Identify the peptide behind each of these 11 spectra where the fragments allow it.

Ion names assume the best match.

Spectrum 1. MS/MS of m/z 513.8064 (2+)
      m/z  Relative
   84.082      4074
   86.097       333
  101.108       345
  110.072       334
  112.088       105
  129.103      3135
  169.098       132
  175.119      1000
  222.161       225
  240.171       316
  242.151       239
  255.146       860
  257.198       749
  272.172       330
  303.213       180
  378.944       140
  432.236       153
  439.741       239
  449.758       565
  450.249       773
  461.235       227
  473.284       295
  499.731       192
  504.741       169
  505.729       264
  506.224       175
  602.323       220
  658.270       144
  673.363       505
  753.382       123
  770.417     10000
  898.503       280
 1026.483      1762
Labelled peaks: y7 = 770.417, immonium K-NH3 = 84.082, y1 = 175.119, b2 = 257.198, y8 2+ = 449.758, y6 = 673.363, a1 = 101.108, immonium L/I = 86.097, b2-NH3 = 240.171, y4 = 473.284, y8 = 898.503, y5 = 602.323, int. PA = 169.098, y7-NH3 = 753.382, immonium R-NH3 = 112.088
Peptide: KKPAEINAR (confident)
Elemental formula: C44H79N15O13
Monoisotopic mass: 1025.5982 Da
Error: +0.1 ppm
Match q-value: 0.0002
Precursor neutral mass: 1025.598 Da

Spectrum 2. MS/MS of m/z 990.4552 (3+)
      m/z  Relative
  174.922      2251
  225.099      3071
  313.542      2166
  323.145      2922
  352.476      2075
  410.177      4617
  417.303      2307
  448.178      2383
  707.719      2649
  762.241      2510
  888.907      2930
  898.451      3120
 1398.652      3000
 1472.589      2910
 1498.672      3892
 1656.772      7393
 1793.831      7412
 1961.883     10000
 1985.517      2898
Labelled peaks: y24 2+ = 1398.652, y15 2+ = 888.907, y5 2+ = 323.145, b3 = 448.178
Peptide: [+42.0106]-MHHYGTTPLIRQC[+57.0215]VTPGMMAM[+15.9949]HEGR (unlikely) / [+42.0106]-MHHYGTTPLIRQC[+57.0215]VTPGMM[+15.9949]AMHEGR (unlikely) / [+42.0106]-MHHYGTTPLIRQC[+57.0215]VTPGM[+15.9949]MAMHEGR (unlikely)
Precursor neutral mass: 2968.344 Da

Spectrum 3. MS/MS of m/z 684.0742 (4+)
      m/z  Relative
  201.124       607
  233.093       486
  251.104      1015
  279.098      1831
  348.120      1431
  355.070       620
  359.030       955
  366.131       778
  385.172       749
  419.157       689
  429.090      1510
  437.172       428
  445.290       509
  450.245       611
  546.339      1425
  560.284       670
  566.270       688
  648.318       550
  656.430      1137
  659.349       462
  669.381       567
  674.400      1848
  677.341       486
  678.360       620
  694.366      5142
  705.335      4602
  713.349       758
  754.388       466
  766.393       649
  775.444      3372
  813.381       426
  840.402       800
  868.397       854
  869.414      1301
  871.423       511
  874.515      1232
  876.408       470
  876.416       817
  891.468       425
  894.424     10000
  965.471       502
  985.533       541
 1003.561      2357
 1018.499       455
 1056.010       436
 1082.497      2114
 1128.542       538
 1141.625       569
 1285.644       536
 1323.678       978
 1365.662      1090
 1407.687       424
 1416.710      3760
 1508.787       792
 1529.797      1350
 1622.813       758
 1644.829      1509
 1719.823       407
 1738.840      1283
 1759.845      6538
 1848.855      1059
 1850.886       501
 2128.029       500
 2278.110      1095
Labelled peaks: b7 = 705.335, y15 2+ = 869.414, y16-NH3 = 1848.855, b8 = 868.397, a8 = 840.402, y14 = 1622.813, y5 = 678.360, y3 = 450.245, y9 = 1141.625, b6 = 648.318, a7 = 677.341, y13 2+ = 754.388, y7 = 891.468, y15-H2O = 1719.823
Peptide: VRGDYGGYQDDAGTHHLNVLDFQR (probable)
Elemental formula: C118H173N37O39
Monoisotopic mass: 2732.2691 Da
Error: -0.5 ppm
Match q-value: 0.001
Taxon: Enterobacter cloacae
Precursor neutral mass: 2732.268 Da

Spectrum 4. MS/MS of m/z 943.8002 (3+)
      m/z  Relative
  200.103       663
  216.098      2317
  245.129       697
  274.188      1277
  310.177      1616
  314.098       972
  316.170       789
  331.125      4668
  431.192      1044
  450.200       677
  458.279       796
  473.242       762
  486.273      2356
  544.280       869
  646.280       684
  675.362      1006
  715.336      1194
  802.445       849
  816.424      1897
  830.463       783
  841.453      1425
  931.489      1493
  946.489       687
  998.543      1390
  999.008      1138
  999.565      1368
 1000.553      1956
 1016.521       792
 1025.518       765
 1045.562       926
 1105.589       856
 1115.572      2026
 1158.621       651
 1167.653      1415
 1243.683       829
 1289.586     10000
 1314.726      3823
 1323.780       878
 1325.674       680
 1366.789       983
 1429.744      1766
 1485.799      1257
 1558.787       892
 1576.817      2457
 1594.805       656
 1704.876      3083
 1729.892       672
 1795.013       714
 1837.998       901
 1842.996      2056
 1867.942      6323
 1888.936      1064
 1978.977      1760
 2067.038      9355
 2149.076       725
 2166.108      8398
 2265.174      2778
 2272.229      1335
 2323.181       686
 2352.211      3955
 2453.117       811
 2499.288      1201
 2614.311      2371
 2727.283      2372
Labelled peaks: y17 = 2067.038, y18 = 2166.108, y15 = 1867.942, b3 = 331.125, y20 = 2352.211, y11 = 1314.726, y14 = 1704.876, y19 = 2265.174, y13 = 1576.817, y22 = 2614.311, b2 = 216.098, y12 = 1429.744, y16-NH3 = 1978.977, y2 = 310.177, y7 = 841.453, y10 = 1167.653, y21 = 2499.288, b3-NH3 = 314.098, y4 = 544.280, y17-NH3 2+ = 1025.518, y3 = 473.242, y18-NH3 = 2149.076, b6-H2O = 646.280, int. AQ = 200.103
Peptide: SQDFSVVAQYQFDFGLRPSIAYYK (confident)
Elemental formula: C133H189N31O38
Monoisotopic mass: 2828.3810 Da
Error: -0.8 ppm
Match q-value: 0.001
Precursor neutral mass: 2828.379 Da

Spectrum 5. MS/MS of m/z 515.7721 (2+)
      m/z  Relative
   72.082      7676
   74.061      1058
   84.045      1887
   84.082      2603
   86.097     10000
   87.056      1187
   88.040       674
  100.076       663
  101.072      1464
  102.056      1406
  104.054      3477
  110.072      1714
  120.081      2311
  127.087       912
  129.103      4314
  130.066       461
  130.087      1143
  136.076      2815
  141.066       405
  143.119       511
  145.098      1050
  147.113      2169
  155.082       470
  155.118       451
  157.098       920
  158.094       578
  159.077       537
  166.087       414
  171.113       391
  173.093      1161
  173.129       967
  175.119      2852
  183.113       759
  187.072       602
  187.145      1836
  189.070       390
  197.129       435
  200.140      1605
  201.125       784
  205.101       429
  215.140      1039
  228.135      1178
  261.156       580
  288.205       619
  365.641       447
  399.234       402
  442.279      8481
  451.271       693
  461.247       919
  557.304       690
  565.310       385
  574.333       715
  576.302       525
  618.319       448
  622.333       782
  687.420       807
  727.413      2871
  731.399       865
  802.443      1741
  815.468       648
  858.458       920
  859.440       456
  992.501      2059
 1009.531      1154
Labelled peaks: immonium L/I = 86.097, y4 = 442.279, immonium M = 104.054, y7 = 727.413, y1 = 175.119, b2 = 173.093, immonium T = 74.061, a2 = 145.098, y8 = 858.458, y5 = 557.304, immonium D = 88.040, y2 = 288.205, y1-NH3 = 158.094, b2-H2O = 155.082
Peptide: ATMGLDPGLR (confident)
Elemental formula: C43H75N13O14S
Monoisotopic mass: 1029.5277 Da
Error: +1.9 ppm
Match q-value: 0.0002
Precursor neutral mass: 1029.530 Da

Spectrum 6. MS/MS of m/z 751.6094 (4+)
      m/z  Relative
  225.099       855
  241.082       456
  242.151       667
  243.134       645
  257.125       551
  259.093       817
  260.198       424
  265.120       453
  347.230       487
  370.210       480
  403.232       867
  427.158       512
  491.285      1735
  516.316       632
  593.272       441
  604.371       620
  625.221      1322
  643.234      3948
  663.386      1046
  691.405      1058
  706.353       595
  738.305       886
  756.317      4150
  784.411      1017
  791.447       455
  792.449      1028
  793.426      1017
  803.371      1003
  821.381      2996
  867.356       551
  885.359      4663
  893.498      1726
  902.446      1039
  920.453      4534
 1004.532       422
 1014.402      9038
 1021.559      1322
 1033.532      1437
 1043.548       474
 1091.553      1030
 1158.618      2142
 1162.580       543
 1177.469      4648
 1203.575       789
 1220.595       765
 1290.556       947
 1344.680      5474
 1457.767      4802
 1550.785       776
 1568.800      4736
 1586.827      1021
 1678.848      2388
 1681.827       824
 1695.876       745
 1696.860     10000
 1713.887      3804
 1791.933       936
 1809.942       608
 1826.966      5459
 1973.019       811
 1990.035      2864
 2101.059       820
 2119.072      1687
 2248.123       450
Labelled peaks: y16-NH3 = 1696.860, b9 = 1014.402, y13 = 1344.680, y17 = 1826.966, y14 = 1457.767, y15-NH3 = 1568.800, b8 = 885.359, b10 = 1177.469, b7 = 756.317, b6 = 643.234, y16 = 1713.887, b14-H2O 2+ = 821.381, y18 = 1990.035, y11 = 1158.618, y5 = 491.285, y9 = 893.498, y19 = 2119.072, b6-H2O = 625.221, y10 = 1021.559, y7 = 691.405, y8 = 792.449, y15-H2O 2+ = 784.411, b11 = 1290.556, b7-H2O = 738.305, b2 = 225.099, y19-H2O = 2101.059, int. EE = 259.093, y18-NH3 = 1973.019, y16-H2O = 1695.876, int. LQ = 242.151, int. EL = 243.134, y6 = 604.371, y17-NH3 = 1809.942, b8-H2O = 867.356, int. QQ = 257.125, b4 = 427.158, y3 = 347.230, int. LQQ = 370.210, int. EE-H2O = 241.082, y20 = 2248.123, y2 = 260.198, y10-NH3 = 1004.532
Peptide: SHSDSELEEYLQQLGEHQTTSIGSSLK (confident)
Elemental formula: C126H199N35O50
Monoisotopic mass: 3002.4105 Da
Error: -0.7 ppm
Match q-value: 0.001
Taxon: Enterobacter cloacae
Precursor neutral mass: 3002.408 Da

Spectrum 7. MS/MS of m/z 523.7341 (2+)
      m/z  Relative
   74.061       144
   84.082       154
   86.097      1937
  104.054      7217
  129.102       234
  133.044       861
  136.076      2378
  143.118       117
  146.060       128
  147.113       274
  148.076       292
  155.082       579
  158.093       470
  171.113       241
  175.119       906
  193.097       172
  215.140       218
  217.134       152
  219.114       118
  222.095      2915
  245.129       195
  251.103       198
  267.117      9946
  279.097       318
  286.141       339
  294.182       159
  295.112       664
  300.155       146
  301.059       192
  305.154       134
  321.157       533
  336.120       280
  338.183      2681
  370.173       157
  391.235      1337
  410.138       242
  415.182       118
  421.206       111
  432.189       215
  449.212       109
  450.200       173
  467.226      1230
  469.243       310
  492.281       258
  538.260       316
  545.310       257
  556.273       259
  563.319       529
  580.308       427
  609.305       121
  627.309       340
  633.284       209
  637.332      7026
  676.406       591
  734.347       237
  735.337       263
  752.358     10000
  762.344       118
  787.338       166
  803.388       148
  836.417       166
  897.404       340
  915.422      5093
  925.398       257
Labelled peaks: y6 = 752.358, a2 = 267.117, immonium M = 104.054, y5 = 637.332, y7 = 915.422, y2 = 338.183, immonium Y = 136.076, immonium L/I = 86.097, y3 = 467.226, y1 = 175.119, b2 = 295.112, y2-NH3 = 321.157, y1-NH3 = 158.093, y4 = 580.308, y7-H2O = 897.404, int. DGI = 286.141, int. YD = 279.097, int. YDG = 336.120, y6-NH3 = 735.337, b3 = 410.138, int. GI = 171.113, y6-H2O = 734.347, int. YD-CO = 251.103, y3-NH3 = 450.200, int. GIE = 300.155, int. DGIE = 415.182, int. GI-CO = 143.118, y3-H2O = 449.212
Peptide: MYDGIEYR (confident)
Elemental formula: C46H67N11O15S
Monoisotopic mass: 1045.4539 Da
Error: -0.2 ppm
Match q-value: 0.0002
Precursor neutral mass: 1045.454 Da

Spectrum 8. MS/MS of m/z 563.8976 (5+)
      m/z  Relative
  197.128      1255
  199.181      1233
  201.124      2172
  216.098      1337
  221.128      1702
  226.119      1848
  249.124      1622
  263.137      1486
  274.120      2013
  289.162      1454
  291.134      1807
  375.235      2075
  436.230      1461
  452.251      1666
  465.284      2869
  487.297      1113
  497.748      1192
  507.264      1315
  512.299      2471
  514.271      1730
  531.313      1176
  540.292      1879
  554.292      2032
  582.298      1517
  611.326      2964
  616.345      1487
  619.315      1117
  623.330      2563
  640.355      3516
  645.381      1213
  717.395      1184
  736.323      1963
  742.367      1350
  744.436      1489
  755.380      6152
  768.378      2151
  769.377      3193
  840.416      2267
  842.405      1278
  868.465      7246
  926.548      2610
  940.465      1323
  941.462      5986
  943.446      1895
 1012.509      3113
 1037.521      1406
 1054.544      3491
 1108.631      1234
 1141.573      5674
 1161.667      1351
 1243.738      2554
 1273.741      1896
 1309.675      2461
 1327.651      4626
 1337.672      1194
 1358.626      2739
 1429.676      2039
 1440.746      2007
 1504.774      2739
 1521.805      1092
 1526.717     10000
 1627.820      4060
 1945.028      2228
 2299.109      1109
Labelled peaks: y13 = 1526.717, y7 = 868.465, y6 = 755.380, y9 = 1141.573, y5 = 640.355, y8 = 1054.544, y11 = 1358.626, y5-NH3 = 623.330, y4 = 512.299, y3 = 375.235, y12 = 1429.676, int. PAG = 226.119, y8-NH3 = 1037.521, b2 = 216.098, b11 2+ = 645.381
Peptide: NTLLLLHHHPLPAGC[+57.0215]SWLDQHSLR (probable)
Elemental formula: C126H195N39O33S
Monoisotopic mass: 2814.4500 Da
Error: +0.6 ppm
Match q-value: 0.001
Taxon: Enterobacter cloacae
Precursor neutral mass: 2814.452 Da

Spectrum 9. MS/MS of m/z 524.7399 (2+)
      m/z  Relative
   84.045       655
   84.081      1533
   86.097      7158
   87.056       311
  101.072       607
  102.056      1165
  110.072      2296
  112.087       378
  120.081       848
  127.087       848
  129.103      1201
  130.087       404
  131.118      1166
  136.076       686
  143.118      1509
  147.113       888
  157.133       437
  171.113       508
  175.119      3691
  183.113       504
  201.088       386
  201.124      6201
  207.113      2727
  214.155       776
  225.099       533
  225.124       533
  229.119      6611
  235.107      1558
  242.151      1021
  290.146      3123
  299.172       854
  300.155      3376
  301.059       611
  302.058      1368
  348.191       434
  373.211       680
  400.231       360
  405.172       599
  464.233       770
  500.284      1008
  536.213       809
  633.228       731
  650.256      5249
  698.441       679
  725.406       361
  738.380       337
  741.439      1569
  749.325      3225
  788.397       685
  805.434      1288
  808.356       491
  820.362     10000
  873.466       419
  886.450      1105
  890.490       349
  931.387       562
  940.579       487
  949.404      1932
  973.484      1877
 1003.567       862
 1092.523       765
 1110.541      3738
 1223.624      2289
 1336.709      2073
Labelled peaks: y7 = 820.362, b2 = 229.119, a2 = 201.124, y5 = 650.256, y1 = 175.119, b3 = 300.155, y6 = 749.325, y2 = 290.146, y8 = 949.404, int. AV-CO = 143.118, immonium E = 102.056, y4 = 536.213, y5-NH3 = 633.228, immonium E-H2O = 84.045, y3 = 405.172, y8-H2O = 931.387, int. AV = 171.113, int. EA = 201.088, immonium R-NH3 = 112.087, immonium N = 87.056
Peptide: VEAVNMDDR (confident)
Elemental formula: C41H69N13O17S
Monoisotopic mass: 1047.4655 Da
Error: -0.2 ppm
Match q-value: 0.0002
Taxon: Enterobacter cloacae
Precursor neutral mass: 1047.465 Da

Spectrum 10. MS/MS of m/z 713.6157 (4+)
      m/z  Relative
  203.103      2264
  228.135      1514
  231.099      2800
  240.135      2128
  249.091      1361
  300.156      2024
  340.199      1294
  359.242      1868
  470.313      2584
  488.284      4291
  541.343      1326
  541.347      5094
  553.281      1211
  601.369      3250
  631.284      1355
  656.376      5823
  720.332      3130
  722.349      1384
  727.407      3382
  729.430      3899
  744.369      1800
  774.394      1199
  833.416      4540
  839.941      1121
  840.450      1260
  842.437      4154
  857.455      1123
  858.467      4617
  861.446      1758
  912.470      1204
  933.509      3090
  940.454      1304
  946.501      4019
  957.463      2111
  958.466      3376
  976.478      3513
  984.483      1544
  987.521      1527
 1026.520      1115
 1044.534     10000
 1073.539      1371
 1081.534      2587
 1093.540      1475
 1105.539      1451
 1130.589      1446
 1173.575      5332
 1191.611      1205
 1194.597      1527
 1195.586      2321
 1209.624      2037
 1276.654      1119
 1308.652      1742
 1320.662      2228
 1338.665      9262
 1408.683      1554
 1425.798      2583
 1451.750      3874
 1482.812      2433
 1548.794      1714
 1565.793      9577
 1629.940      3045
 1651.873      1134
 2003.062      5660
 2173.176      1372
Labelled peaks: y9 = 1044.534, b14 = 1565.793, b12 = 1338.665, y10 = 1173.575, y7 = 858.467, y4 = 488.284, y6 = 729.430, b13 = 1451.750, y5 = 601.369, b12-H2O = 1320.662, b2-H2O = 240.135, b11 = 1209.624, int. IEG = 300.156, y3 = 359.242, y8 = 987.521, int. LN = 228.135, y7-H2O = 840.450, b11-H2O = 1191.611, b14-H2O 2+ = 774.394, b15 2+ = 839.941, y9-H2O = 1026.520
Peptide: EKPANREELAAELNIEGEEQIEALR (confident)
Elemental formula: C120H199N35O45
Monoisotopic mass: 2850.4359 Da
Error: -0.8 ppm
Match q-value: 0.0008
Taxon: Enterobacter cloacae
Precursor neutral mass: 2850.434 Da

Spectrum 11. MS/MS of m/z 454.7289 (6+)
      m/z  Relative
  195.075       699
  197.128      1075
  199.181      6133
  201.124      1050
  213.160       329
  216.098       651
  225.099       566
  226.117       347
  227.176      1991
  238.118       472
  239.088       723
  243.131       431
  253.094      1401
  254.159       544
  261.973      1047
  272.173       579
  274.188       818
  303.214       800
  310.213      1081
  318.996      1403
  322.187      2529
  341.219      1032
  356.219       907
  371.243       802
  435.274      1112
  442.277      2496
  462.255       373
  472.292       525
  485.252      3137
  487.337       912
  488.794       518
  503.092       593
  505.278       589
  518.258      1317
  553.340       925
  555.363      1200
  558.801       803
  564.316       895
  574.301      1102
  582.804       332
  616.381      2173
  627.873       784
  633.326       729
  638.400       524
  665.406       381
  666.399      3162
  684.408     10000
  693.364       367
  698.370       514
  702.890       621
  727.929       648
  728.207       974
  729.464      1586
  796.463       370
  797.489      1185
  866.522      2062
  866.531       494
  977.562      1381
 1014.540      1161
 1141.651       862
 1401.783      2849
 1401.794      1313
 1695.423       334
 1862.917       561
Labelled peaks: y11 2+ = 684.408, y5 = 616.381, y7 = 866.522, y6 = 729.464, y8-NH3 = 977.562, y4 = 487.337, y9 = 1141.651, y2 = 303.214, y10 2+ = 627.873, b2 = 216.098, y12 2+ = 727.929, y8-H2O 2+ = 488.794, y18 3+ = 698.370, y13 2+ = 796.463
Peptide: TNYDHPSAMDHSLLFQHLEALKR (confident)
Elemental formula: C120H183N35O36S
Monoisotopic mass: 2722.3286 Da
Error: +0.4 ppm
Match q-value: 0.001
Taxon: Enterobacter cloacae
Precursor neutral mass: 2722.330 Da

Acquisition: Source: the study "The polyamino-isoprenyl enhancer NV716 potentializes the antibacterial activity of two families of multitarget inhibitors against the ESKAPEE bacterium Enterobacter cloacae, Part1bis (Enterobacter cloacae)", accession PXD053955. Species of origin: Enterobacter cloacae. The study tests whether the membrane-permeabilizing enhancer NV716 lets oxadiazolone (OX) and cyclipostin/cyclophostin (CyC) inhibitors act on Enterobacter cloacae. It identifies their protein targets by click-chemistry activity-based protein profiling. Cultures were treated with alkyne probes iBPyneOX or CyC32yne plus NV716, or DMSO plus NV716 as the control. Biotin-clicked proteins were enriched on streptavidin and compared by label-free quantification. The peptides come from proteins digested with trypsin. Spectra were acquired on Q Exactive Plus. Where isotope peaks gave a fragment's charge, it was converted to its singly charged m/z.